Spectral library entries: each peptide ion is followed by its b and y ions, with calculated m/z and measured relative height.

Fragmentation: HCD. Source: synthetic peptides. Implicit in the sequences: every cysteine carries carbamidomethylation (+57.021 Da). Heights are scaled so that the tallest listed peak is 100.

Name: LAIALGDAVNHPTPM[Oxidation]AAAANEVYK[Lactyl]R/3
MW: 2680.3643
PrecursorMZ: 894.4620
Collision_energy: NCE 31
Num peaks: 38
175.119 58 y1
185.128 97 b2
298.213 100 b3
375.235 6 y2
476.248 3 y7^2
482.334 11 b5
538.298 17 y3
539.355 1 b6
637.367 15 y4
654.382 7 b7
656.322 11 y11^2
704.848 19 y12^2
725.419 4 b8
759.393 11 b15^2
766.409 1 y5
803.898 3 y14^2
872.428 10 y15^2
880.452 12 y6
901.467 7 b19^2
929.449 13 y16^2
938.531 1 b10
951.489 16 y7
958.488 4 b20^2
978.983 3 y17^2
1014.502 7 y18^2
1022.527 22 y8
1072.016 25 y19^2
1093.564 6 y9
1100.526 31 y20^2
1157.068 18 y21^2
1164.601 3 y10
1192.587 23 y22^2
1249.129 2 y23^2
1284.647 3 y24^2
1311.636 3 y11
1408.689 5 y12
1517.778 2 b15
1606.789 15 y14

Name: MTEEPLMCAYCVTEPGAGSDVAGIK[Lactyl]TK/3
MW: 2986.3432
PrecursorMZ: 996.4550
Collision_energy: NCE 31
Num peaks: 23
147.113 13 y1
233.095 14 b2
248.160 7 y2
362.138 3 b3
448.277 24 y3
491.181 11 b4
559.806 2 y11^2
588.233 4 b5
618.382 17 y5
636.843 100 y13^2
689.419 32 y6
701.317 9 b6
788.488 6 y7
832.358 11 b7
903.515 7 y8
990.547 4 y9
1047.568 33 y10
1118.605 5 y11
1175.627 17 y12
1272.679 70 y13
1401.722 10 y14
1502.770 5 y15
1761.869 3 y17

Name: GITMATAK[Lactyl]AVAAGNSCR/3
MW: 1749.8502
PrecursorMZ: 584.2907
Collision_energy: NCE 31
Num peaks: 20
171.113 100 b2
175.119 79 y1
211.594 2 y3^2
272.160 100 b3
297.127 2 y5^2
332.645 14 y6^2
403.201 7 b4
423.723 27 b8^2
459.242 20 b9^2
474.238 13 b5
508.776 4 b10^2
553.275 3 y10^2
575.286 54 b6
593.246 32 y5
646.323 26 b7
664.283 2 y6
674.836 26 y13^2
846.439 22 b8
917.476 17 b9
1016.544 5 b10

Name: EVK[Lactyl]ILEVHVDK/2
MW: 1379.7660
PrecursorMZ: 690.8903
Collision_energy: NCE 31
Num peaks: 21
147.113 67 y1
229.118 50 b2
262.140 56 y2
299.171 4 y5^2
361.208 16 y3
429.234 61 b3
476.777 3 y8^2
498.267 87 y4
542.318 5 b4
576.835 21 y9^2
597.336 40 y5
626.369 2 y10^2
655.403 3 b5
726.378 32 y6
839.462 100 y7
883.513 2 b7
952.546 79 y8
1020.572 3 b8
1119.641 1 b9
1152.662 19 y9
1234.668 1 b10

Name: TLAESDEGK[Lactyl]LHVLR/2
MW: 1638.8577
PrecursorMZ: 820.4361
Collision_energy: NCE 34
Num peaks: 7
175.119 100 y1
215.139 44 b2
286.176 40 b3
502.233 7 b9^2
1116.542 6 b10
1352.669 13 b12
1465.753 19 b13

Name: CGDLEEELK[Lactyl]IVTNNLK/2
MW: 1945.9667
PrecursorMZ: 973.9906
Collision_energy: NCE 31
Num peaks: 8
147.113 39 y1
260.197 35 y2
374.240 28 y3
446.170 2 b4
488.283 44 y4
575.213 4 b5
589.330 100 y5
688.399 29 y6

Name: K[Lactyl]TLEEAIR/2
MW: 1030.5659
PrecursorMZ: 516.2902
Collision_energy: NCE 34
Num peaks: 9
175.119 21 y1
288.203 9 y2
302.171 16 b2
359.240 13 y3
415.255 4 b3
488.283 22 y4
617.325 34 y5
730.409 100 y6
831.457 68 y7